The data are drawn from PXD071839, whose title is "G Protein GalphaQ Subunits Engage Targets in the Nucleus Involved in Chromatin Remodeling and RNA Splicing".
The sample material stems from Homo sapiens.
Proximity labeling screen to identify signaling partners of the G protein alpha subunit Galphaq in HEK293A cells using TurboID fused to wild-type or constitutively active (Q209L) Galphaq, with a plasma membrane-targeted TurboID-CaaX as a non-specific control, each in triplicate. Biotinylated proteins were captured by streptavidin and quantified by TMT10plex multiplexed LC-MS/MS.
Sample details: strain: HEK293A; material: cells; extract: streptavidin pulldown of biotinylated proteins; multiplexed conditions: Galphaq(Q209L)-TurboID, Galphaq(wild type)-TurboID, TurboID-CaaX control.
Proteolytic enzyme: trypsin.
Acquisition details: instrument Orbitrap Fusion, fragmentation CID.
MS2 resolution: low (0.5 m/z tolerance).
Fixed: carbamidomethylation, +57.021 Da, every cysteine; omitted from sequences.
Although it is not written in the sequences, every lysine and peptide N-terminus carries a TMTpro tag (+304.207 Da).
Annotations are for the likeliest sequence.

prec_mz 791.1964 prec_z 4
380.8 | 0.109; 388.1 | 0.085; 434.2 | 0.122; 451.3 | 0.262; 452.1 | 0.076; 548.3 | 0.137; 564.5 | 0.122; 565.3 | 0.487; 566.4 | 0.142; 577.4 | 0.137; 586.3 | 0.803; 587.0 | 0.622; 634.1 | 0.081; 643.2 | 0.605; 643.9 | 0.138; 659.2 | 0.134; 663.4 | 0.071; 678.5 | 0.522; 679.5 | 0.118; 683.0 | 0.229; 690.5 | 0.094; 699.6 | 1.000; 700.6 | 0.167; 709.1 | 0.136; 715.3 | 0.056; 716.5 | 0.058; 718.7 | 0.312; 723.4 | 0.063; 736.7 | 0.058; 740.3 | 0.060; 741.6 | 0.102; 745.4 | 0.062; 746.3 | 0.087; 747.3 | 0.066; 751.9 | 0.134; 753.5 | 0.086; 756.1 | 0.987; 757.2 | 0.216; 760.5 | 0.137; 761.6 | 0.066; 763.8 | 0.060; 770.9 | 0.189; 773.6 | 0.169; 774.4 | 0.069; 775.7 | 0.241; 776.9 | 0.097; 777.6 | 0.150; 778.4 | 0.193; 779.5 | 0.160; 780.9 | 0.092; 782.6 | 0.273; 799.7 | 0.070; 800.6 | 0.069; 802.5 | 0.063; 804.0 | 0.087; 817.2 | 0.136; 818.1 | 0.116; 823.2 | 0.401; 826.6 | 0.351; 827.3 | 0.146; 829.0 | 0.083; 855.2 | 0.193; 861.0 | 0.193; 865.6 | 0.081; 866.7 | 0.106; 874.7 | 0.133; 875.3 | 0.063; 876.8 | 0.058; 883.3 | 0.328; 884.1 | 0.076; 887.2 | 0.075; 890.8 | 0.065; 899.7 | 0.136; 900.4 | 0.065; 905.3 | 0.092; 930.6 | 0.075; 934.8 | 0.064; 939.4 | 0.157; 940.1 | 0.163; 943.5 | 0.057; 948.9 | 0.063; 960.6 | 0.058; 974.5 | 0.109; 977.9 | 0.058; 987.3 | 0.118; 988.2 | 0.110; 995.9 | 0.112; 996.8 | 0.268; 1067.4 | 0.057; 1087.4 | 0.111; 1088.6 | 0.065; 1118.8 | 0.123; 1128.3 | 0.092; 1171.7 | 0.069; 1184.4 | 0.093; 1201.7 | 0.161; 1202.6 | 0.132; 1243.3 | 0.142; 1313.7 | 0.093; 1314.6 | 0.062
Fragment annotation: 699.6 (b10++), 756.1 (b11++), 586.3 (b8++), 678.5 (y3+), 565.3 (y2+), 826.6 (y12++), 883.3 (y13++), 718.7 (y10++), 451.3 (y1+), 683.0 (y9++), 855.2 (b13-H2O++), 1201.7 (y19++), 939.4 (y14++), 777.6 (y4+), 566.4 (y2+ iso1), 548.3 (y2-NH3+), 760.5 (b4+ or y4-NH3+), 899.7 (b14++), 659.2 (b3+), 434.2 (b1+), 679.5 (y3+ iso1), 995.9 (y15++), 452.1 (y1+ iso1), 799.7 (b12++), 1171.7 (b8+), 960.6 (y6-NH3+)
Ranking:
1. EPQTPTNVIILSEAEEESLVLNK (0.99)
Modified residues: only the fixed ones; Calculated mass: 3160.7364 Da; Precursor error: +6.3 ppm